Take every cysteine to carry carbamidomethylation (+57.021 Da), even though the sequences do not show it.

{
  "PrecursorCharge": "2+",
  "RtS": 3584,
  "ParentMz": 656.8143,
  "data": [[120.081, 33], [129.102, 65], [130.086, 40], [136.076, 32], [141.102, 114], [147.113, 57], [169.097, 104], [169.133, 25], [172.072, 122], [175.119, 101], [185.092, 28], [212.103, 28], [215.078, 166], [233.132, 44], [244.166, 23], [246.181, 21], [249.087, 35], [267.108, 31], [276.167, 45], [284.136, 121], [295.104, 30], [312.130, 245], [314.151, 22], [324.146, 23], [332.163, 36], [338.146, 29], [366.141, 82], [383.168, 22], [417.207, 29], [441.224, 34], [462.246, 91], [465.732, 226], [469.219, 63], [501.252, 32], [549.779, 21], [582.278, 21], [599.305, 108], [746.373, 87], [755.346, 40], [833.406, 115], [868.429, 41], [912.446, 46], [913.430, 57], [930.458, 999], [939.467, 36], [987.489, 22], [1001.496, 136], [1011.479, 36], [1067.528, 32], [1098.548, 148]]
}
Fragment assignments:
120.081	Imm-F
141.102	PA-CO internal
169.097	PA internal
175.119	y1
185.092	PS internal
212.103	NP internal
215.078	b2
276.167	y2
284.136	a3
295.104	b3-NH3
312.130	b3
314.151	PSF-H2O internal
324.146	HW internal
332.163	PSF internal
366.141	b4-NH3
383.168	b4
417.207	y6(2+)
462.246	y3
465.732	y7(2+)
469.219	PSFH internal
501.252	y8(2+)
549.779	y9(2+)
582.278	y4-NH3
599.305	y4
746.373	y5
833.406	y6
912.446	y7-H2O
913.430	y7-NH3
930.458	y7
1001.496	y8
1098.548	y9
Peptide matches:
1. [Carbamyl]-GNPAPSFHWTR	secure, 99%
Mods: carbamylation on the N-terminus
Elemental formula: C59H81N19O16
Explained intensity: 82%
Backbone bonds with an ion: 9 of 10
Protein: Neurofascin (NFASC, O94856)
Location: 67-77
Taxon: Homo sapiens
Neutral mass: 1311.614 Da

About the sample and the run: The material is from Homo sapiens. Proteolytic enzyme: trypsin. Fragmentation used: HCD.